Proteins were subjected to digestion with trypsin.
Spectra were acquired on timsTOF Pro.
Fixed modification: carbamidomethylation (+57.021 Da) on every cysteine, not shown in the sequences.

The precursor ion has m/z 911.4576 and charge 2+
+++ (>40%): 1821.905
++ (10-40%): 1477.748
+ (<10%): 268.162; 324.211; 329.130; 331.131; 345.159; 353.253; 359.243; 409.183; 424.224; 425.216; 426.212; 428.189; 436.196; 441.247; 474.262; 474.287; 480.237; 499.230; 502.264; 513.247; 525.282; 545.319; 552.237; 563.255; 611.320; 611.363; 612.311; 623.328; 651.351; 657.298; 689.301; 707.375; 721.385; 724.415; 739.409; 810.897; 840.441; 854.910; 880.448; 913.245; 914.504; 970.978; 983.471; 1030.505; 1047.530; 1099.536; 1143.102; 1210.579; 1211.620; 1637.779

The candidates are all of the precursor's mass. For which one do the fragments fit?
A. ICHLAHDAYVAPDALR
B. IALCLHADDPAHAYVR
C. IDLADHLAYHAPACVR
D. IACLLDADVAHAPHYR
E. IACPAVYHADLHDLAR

E = IACPAVYHADLHDLAR.

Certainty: 0.99
Fragment assignments: 1821.905 is prec, 1477.748 is y(13), 1637.779 is y(14), 1047.530 is y(9), 611.320 is y(5), 612.311 is b(6), 724.415 is y(6), 513.247 is b(5), 359.243 is y(3), 345.159 is b(3), 854.910 is y(15)²⁺, 983.471 is b(9), 474.262 is y(4), 1210.579 is y(10), 268.162 is int PAV, 810.897 is y(14)-NH3²⁺, 707.375 is y(6)-NH3, 1030.505 is y(9)-NH3